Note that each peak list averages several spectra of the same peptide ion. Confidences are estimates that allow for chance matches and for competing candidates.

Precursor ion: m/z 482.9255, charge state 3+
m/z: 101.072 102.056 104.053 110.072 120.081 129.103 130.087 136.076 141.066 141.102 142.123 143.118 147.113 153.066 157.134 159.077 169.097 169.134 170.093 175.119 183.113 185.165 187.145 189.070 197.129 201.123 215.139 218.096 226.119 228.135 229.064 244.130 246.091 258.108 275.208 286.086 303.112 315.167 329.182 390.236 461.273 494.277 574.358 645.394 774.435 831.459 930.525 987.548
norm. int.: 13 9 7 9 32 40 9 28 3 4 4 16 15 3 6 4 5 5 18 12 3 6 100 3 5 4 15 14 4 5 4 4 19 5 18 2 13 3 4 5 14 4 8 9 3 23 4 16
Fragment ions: 187.15 a2, 129.10 y1-18, 831.46 y8, 246.09 int NM, 275.21 y2, 987.55 y10, 215.14 b2, 147.11 y1, 461.27 y4, 218.10 int NM-28, 303.11 int NMG, 645.39 y6, 130.09 y1-17, 102.06 imm. E, 574.36 y5, 104.05 imm. M, 197.13 b2-18, 228.14 int LN, 390.24 y3, 258.11 int GEA, 329.18 b3, 494.28 y10(2+), 930.53 y9, 244.13 int DK, 189.07 int MG, 315.17 int ADK, 774.44 y7
Shortlist:
- TLNMGVGEAIADKK 0.99
Modified residues: none | Monoisotopic mass: 1445.7548 Da | Explained intensity: 67% | Bond coverage: 12 of 13 | Organism: Escherichia coli | Order not fixed by the main ion series: T1-L2

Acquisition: The sample originates from Escherichia coli. MS2 fragmentation method: HCD.